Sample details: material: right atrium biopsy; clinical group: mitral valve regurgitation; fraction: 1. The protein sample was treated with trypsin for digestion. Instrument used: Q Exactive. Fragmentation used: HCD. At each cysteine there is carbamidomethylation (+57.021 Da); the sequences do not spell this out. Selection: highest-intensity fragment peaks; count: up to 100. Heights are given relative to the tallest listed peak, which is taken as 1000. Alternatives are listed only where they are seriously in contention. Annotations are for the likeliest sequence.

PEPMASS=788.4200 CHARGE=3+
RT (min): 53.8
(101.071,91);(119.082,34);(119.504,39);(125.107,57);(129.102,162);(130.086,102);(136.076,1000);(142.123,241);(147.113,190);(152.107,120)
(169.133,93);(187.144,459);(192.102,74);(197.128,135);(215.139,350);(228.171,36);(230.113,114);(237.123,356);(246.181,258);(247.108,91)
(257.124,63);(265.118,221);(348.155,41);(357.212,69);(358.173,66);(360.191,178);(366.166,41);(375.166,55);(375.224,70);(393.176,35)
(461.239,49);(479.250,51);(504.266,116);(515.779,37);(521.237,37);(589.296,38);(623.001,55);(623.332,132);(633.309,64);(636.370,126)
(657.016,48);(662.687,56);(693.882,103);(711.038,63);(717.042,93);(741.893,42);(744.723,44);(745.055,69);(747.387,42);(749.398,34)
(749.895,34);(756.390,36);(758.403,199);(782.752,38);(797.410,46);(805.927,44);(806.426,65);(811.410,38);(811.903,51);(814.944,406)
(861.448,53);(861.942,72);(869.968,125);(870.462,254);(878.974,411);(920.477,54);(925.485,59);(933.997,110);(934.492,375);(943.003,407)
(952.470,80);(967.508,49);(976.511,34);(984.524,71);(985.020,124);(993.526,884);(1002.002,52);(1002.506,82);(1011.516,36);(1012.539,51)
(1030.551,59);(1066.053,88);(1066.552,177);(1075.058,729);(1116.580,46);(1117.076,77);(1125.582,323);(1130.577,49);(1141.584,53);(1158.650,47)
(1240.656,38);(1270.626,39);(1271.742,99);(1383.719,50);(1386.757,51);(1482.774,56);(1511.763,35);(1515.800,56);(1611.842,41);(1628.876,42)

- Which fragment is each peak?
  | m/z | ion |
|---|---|
| 147.113 | y1 |
| 246.181 | y2 |
| 375.224 | y3 |
| 504.266 | y4 |
| 633.309 | y5 |
| 1030.551 | y8 |
| 515.779 | y8 2+ |
| 1158.650 | y9 |
| 636.370 | y10 2+ |
| 1386.757 | y11 |
| 693.882 | y11 2+ |
| 1515.800 | y12 |
| 758.403 | y12 2+ |
| 1628.876 | y13 |
| 814.944 | y13 2+ |
| 878.974 | y14 2+ |
| 943.003 | y15 2+ |
| 993.526 | y16 2+ |
| 662.687 | y16 3+ |
| 1075.058 | y17 2+ |
| 717.042 | y17 3+ |
| 1125.582 | y18 2+ |
| 215.139 | b2 |
| 479.250 | b4 |
| 129.102 | y1-H2O |
| 130.086 | y1-NH3 |
| 228.171 | y2-H2O |
| 357.212 | y3-H2O |
| 1012.539 | y8-H2O |
| 749.398 | y12-H2O 2+ |
| 749.895 | y12-NH3 2+ |
| 1611.842 | y13-NH3 |
| 806.426 | y13-NH3 2+ |
| 869.968 | y14-H2O 2+ |
| 870.462 | y14-NH3 2+ |
| 933.997 | y15-H2O 2+ |
| 934.492 | y15-NH3 2+ |
| 984.524 | y16-H2O 2+ |
| 985.020 | y16-NH3 2+ |
| 1066.053 | y17-H2O 2+ |
| 1066.552 | y17-NH3 2+ |
| 1116.580 | y18-H2O 2+ |
| 1117.076 | y18-NH3 2+ |
| 197.128 | b2-H2O |
| 360.191 | b3-H2O |
| 461.239 | b4-H2O |
| 589.296 | b5-H2O |
| 187.144 | a2 |
| 230.113 | TQ internal |
| 237.123 | TY-CO internal |
| 247.108 | TY-H2O internal |
| 257.124 | QQ internal |
| 265.118 | TY internal |
| 348.155 | TYT-H2O internal |
| 358.173 | TQQ internal |
| 366.166 | TYT internal |
| 375.166 | YTQ-H2O internal |
| 393.176 | YTQ internal |
| 521.237 | YTQQ internal |
| 101.071 | Q immonium |
| 136.076 | Y immonium |

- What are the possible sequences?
  LTYTQQLEDLKRQLEEEVK
Assignment confidence: 0.99